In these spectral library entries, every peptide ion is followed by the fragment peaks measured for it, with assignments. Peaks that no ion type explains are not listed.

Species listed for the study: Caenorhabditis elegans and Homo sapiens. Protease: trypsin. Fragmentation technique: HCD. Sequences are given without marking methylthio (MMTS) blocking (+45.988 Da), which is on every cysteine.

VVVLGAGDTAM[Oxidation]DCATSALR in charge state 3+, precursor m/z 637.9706
m/z 171.15 (100) (a2)
m/z 175.12 (24) (y1)
m/z 199.14 (93) (b2)
m/z 298.21 (40) (b3)
m/z 359.24 (12) (y3)
m/z 446.27 (29) (y4)
m/z 547.32 (37) (y5)
m/z 618.36 (35) (y6)
m/z 767.35 (22) (y7)
m/z 882.38 (41) (y8)
m/z 965.41 (18) (y9-CH4SO)
m/z 1029.41 (17) (y9)
Estimated probability: 0.99

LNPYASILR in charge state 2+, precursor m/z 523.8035
m/z 136.08 (6) (immonium Y)
m/z 175.12 (22) (y1)
m/z 200.14 (12) (a2)
m/z 211.11 (23) (b2-NH3)
m/z 228.13 (20) (b2)
m/z 233.13 (39) (internal PY-CO)
m/z 261.12 (19) (internal PY)
m/z 332.16 (6) (internal PYA)
m/z 410.24 (11) (y7++)
m/z 488.32 (24) (y4)
m/z 559.36 (66) (y5)
m/z 722.42 (47) (y6)
m/z 819.47 (100) (y7)
Estimated probability: 0.99

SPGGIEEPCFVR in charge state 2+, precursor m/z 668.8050
m/z 157.10 (78) (a2)
m/z 175.12 (36) (y1)
m/z 185.09 (45) (b2)
m/z 212.10 (37) (internal PGG)
m/z 224.10 (31) (b3-H2O)
m/z 242.11 (22) (b3)
m/z 299.13 (39) (b4)
m/z 796.35 (40) (y6)
m/z 925.39 (85) (y7)
m/z 1095.49 (29) (y9)
m/z 1152.52 (100) (y10)
Estimated probability: 0.99

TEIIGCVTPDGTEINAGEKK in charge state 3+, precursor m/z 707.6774
m/z 129.10 (8) (y1-H2O)
m/z 147.11 (4) (y1)
m/z 171.11 (5) (internal IG)
m/z 199.18 (12) (internal II-CO)
m/z 201.12 (8) (internal VT)
m/z 203.10 (44) (a2)
m/z 207.03 (6) (internal GC)
m/z 213.09 (6) (b2-H2O)
m/z 221.08 (5) (internal CV-CO)
m/z 227.18 (4) (internal II)
m/z 231.10 (100) (b2)
m/z 249.07 (4) (internal CV)
m/z 270.11 (3) (internal PDG)
m/z 275.21 (5) (y2)
m/z 306.09 (12) (internal GCV)
m/z 320.11 (7) (internal IGC)
m/z 344.18 (23) (b3)
m/z 407.14 (14) (internal GCVT)
m/z 419.18 (3) (internal IGCV)
m/z 461.27 (3) (y4)
m/z 532.31 (4) (y5)
m/z 629.82 (12) (y12++)
m/z 646.35 (9) (y6)
m/z 680.34 (6) (y13++)
m/z 759.43 (6) (y7)
m/z 888.48 (5) (y8)
m/z 1046.55 (13) (y10)
m/z 1161.57 (7) (y11)
m/z 1240.61 (5) (y12-H2O)
m/z 1258.63 (50) (y12)
m/z 1359.67 (8) (y13)
Estimated probability: 0.99

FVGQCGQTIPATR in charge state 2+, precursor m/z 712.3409
m/z 120.08 (89) (immonium F)
m/z 175.12 (19) (y1)
m/z 219.15 (86) (a2)
m/z 247.14 (35) (b2)
m/z 444.26 (100) (y4)
m/z 658.39 (22) (y6)
m/z 843.46 (29) (y8)
m/z 992.46 (64) (y9)
m/z 1177.54 (48) (y11)
Estimated probability: 0.99